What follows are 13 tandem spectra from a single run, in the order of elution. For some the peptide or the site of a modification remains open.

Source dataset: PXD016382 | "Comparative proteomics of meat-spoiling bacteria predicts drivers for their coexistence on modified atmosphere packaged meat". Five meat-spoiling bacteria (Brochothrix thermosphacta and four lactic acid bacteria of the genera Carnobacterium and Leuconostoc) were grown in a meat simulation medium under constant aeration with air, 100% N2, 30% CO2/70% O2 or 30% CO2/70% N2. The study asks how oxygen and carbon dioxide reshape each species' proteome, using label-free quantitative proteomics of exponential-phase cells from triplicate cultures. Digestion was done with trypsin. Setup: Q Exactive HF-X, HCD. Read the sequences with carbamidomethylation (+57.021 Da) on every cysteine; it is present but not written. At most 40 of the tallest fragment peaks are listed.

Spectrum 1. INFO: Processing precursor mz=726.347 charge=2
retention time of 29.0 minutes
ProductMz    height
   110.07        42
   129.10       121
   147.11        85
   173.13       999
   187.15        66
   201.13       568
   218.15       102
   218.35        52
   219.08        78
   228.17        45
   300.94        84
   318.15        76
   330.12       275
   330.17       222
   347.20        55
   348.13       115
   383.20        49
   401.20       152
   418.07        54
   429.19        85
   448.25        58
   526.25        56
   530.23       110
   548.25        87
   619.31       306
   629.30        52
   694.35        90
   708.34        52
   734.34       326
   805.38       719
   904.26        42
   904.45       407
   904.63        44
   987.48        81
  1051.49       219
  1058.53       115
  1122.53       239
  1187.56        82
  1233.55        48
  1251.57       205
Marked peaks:
173.13 a2
805.38 y8
201.13 b2
904.45 y9
734.34 y7
619.31 y6
330.12 internal EAM[Oxidation]-H2O
1122.53 y11
330.17 b3
1051.49 y10
1251.57 y12
129.10 y1-H2O
1058.53 y11-CH4SO
348.13 internal EAM[Oxidation]
218.15 y2
694.35 precursor-CH4SO^2
548.25 b5
147.11 y1
219.08 internal AM[Oxidation]
318.15 internal AM[Oxidation]V
448.25 y4
526.25 y10^2
347.20 y3
629.30 b6-H2O
383.20 b4-H2O
1233.55 y12-H2O
What it could be: {"TVEAM[Oxidation]VADGNTEAK": 0.99}
Modifications: oxidation on M5; Theoretical neutral mass: 1450.6610 Da; Matched intensity: 85%; Protein's organism: Brochothrix thermosphacta

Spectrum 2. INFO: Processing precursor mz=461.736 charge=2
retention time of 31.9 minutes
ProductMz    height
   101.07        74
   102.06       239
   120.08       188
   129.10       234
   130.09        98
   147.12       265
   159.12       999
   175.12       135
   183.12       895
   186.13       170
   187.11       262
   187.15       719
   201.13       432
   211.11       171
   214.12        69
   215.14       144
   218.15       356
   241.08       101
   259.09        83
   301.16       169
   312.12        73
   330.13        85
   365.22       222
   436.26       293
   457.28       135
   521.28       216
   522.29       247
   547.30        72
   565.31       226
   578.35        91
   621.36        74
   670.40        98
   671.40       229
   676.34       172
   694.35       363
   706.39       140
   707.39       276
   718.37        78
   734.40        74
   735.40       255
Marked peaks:
201.13 a2
694.35 y6
218.15 y2
436.26 y4
147.12 y1
102.06 a1
129.10 y1-H2O
565.31 y5
365.22 y3
120.08 Imm-F
676.34 y6-H2O
211.11 b2-H2O
130.09 y1-NH3
330.13 internal EEA
312.12 internal EEA-H2O
547.30 y5-H2O
What it could be: {"EVEEAFAK": 0.99}
Modifications: none; Theoretical neutral mass: 921.4444 Da; Matched intensity: 38%

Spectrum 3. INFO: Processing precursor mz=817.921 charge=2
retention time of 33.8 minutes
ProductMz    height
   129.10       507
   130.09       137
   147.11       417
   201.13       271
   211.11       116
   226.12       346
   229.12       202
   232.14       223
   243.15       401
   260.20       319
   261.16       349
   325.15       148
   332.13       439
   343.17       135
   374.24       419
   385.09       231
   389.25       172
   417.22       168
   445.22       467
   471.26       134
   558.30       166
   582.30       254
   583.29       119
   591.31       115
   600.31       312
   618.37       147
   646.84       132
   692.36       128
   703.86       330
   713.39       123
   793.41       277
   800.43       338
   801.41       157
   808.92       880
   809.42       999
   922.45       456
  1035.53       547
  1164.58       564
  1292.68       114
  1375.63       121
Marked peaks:
809.42 precursor-H2O^2 13C
808.92 precursor-H2O^2
1164.58 y10
1035.53 y9
129.10 y1-H2O
922.45 y8
147.11 y1
243.15 internal NK
703.86 y12^2
260.20 y2
600.31 b5
793.41 y7
201.13 a2
582.30 b5-H2O
229.12 b2
389.25 y3
325.15 b3-H2O
130.09 y1-NH3
343.17 b3
471.26 b4
646.84 y11^2
692.36 y6
713.39 b6
211.11 b2-H2O
591.31 y5
1292.68 y11
What it could be: {"EVNKEIETTSDEIK": 0.99}
Modifications: none; Theoretical neutral mass: 1633.8047 Da; Matched intensity: 69%

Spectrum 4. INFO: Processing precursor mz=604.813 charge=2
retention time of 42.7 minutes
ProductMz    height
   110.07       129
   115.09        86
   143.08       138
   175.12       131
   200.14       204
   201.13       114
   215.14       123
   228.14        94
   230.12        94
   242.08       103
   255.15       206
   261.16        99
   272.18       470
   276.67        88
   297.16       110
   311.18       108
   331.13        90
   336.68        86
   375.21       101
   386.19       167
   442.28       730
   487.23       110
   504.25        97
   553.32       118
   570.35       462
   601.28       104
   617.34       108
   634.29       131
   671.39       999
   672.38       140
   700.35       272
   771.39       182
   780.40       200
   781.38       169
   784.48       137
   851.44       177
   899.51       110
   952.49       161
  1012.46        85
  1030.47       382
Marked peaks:
200.14 a2
672.38 b6
634.29 y5
311.18 b3-H2O
228.14 b2
What it could be: {"NLTVFPENM[Oxidation]K": 0.90}
Modifications: oxidation on M9; Theoretical neutral mass: 1207.5907 Da; Matched intensity: 9%

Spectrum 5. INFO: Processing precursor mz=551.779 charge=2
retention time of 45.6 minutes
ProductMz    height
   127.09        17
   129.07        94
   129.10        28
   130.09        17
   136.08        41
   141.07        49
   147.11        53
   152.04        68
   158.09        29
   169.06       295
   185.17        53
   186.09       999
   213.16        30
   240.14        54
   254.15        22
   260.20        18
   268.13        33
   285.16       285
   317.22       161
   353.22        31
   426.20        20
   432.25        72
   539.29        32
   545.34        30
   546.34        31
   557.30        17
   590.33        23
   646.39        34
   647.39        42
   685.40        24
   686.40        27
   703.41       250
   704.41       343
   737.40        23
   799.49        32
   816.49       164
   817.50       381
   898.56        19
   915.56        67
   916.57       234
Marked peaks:
432.25 y4
136.08 Imm-Y
158.09 y1-NH3
737.40 y7
590.33 y6
What it could be: {"AMYFSASGLR": 0.90}
Modifications: none; Theoretical neutral mass: 1101.5277 Da; Matched intensity: 4%; Protein's organism: Brochothrix thermosphacta

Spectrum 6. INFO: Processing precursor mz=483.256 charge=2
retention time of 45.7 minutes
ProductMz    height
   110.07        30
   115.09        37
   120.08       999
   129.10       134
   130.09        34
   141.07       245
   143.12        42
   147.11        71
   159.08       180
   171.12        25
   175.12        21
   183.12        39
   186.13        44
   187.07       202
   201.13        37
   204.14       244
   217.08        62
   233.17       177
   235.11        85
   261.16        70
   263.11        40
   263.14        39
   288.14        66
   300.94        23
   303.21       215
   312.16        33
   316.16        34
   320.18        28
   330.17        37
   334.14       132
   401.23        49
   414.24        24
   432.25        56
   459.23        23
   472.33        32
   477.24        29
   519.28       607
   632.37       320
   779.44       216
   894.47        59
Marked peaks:
120.08 Imm-F
519.28 y5
632.37 y6
204.14 y2
779.44 y7
303.21 y3
187.07 b2
159.08 a2
233.17 internal FL-CO
129.10 y1-H2O
334.14 b3
235.11 internal DF-CO
147.11 y1
261.16 internal FL
217.08 internal SE
894.47 y8
432.25 y4
186.13 y2-H2O
263.11 internal DF
183.12 internal LS-H2O
201.13 internal LS
330.17 internal LSE
130.09 y1-NH3
312.16 internal LSE-H2O
477.24 internal FLSE
414.24 y4-H2O
What it could be: {"ADFLSEVGK": 0.99}
Modifications: none; Theoretical neutral mass: 964.4866 Da; Matched intensity: 86%

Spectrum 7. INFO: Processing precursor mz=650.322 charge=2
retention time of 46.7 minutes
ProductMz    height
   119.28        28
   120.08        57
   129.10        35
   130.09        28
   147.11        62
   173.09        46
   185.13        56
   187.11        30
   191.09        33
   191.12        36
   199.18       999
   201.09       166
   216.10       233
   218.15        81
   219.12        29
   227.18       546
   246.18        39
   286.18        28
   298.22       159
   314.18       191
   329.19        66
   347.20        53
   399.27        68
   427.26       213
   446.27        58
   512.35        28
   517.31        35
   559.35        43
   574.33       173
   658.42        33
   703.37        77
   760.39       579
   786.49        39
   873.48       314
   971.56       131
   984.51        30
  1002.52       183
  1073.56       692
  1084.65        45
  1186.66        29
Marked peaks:
147.11 y1
191.09 a2
187.11 y2-NH3
130.09 y1-NH3
What it could be: {"SMTGALM[Oxidation]LGMSGK": 0.40, "SMTGALMLGM[Oxidation]SGK": 0.15}
Localization is not certain.

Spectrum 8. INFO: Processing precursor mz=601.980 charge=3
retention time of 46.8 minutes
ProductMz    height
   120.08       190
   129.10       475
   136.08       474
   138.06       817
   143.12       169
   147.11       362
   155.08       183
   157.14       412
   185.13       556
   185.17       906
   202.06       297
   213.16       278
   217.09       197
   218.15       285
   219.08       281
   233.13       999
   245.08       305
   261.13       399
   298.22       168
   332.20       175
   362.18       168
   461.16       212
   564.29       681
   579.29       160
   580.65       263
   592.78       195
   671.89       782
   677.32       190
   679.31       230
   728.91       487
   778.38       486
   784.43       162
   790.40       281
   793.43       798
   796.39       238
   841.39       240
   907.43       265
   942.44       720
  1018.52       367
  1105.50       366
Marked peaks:
185.17 a2
129.10 y1-H2O
1018.52 y9
147.11 y1
790.40 y7
213.16 b2
796.39 y14^2
677.32 y6
What it could be: {"IVDETDIDILDDKGDK": 0.90, "AM[Oxidation]ENPDRPFTAIIGGAK": 0.05}
The evidence is split between these peptides.
Modifications: none; Theoretical neutral mass: 1802.8786 Da; Matched intensity: 20%

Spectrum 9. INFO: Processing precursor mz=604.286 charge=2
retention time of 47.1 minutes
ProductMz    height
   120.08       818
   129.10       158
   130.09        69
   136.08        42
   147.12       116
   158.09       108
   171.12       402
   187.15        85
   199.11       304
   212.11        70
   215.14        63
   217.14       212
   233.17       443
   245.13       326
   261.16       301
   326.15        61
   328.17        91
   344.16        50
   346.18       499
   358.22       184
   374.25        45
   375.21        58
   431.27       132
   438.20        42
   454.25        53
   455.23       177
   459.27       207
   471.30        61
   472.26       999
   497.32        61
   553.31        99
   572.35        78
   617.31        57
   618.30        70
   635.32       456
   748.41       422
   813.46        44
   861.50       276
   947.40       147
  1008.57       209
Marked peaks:
120.08 Imm-F
233.17 a2
261.16 b2
947.40 y7
147.12 y1
130.09 y1-NH3
136.08 Imm-Y
What it could be: {"FLTDNCYFK": 0.85}
Modifications: only the fixed ones; Theoretical neutral mass: 1206.5379 Da; Matched intensity: 24%; Protein's organism: Brochothrix thermosphacta

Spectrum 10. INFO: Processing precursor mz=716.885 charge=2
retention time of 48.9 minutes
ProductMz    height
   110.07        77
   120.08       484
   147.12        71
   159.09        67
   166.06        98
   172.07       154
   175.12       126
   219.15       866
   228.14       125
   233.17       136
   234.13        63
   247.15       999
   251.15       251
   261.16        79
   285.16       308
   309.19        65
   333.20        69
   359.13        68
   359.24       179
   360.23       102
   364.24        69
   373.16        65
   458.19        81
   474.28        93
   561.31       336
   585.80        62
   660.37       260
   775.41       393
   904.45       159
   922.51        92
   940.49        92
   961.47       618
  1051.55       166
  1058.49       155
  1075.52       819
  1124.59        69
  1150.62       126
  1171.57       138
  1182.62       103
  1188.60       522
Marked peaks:
120.08 Imm-F
251.15 b2
1182.62 y10
940.49 y8
110.07 Imm-H
147.12 y1
364.24 b3
What it could be: {"IHIEPFGIYSEK": 0.90}
Modifications: none; Theoretical neutral mass: 1431.7398 Da; Matched intensity: 13%; Protein's organism: Brochothrix thermosphacta
Probable second peptide in the scan: VFLNGEDVSDAIR/2 at m/z 717.88, with y1 175.12, b2 247.15, y3 359.24, b3 360.23, b4 474.28, y5 561.31, y6 660.37, y7 775.41, y8 904.45, b9 961.47, y10 1075.52, y11 1188.60

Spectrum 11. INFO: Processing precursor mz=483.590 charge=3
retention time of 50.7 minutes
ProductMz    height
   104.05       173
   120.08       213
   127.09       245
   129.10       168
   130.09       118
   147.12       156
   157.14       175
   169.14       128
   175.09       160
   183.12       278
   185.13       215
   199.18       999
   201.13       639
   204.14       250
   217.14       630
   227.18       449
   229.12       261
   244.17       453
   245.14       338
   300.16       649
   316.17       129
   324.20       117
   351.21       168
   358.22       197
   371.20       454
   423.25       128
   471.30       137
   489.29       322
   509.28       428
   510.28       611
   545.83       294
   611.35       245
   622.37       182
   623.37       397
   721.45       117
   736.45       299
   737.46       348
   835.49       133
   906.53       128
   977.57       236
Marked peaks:
120.08 Imm-F
104.05 Imm-M
175.09 a2
147.12 y1
130.09 y1-NH3
What it could be: {"AMQHFFALENLK": 0.60}

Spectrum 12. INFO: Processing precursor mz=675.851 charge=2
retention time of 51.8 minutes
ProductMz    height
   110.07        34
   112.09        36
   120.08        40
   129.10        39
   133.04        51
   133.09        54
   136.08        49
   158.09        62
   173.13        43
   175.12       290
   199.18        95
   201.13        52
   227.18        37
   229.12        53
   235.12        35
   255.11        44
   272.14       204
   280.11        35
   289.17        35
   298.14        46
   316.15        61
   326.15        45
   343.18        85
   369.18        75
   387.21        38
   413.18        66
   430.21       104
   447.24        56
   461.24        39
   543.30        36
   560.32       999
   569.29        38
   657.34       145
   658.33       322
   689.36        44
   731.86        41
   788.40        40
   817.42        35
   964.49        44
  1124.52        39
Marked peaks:
199.18 a2
316.15 y3-NH3
133.04 Imm-C(cam)
689.36 y7
964.49 y9
120.08 Imm-F
1124.52 y10
461.24 y5
129.10 y1-H2O
227.18 b2
817.42 y8
What it could be: {"LLCFQLDAGEGK": 0.90}
Modifications: only the fixed ones; Theoretical neutral mass: 1349.6649 Da; Matched intensity: 14%; Protein's organism: Brochothrix thermosphacta

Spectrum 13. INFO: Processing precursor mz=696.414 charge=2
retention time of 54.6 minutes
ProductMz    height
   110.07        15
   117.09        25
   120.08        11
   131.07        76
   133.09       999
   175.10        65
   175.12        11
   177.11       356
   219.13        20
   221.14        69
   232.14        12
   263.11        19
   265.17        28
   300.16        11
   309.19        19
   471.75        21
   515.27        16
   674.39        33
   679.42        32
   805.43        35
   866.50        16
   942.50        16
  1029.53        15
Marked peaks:
866.50 y8
110.07 Imm-H
232.14 y2
300.16 b3
175.12 y1
What it could be: {"VAELIHLVGLDGR": 0.90}
Modifications: none; Theoretical neutral mass: 1390.7932 Da; Matched intensity: 3%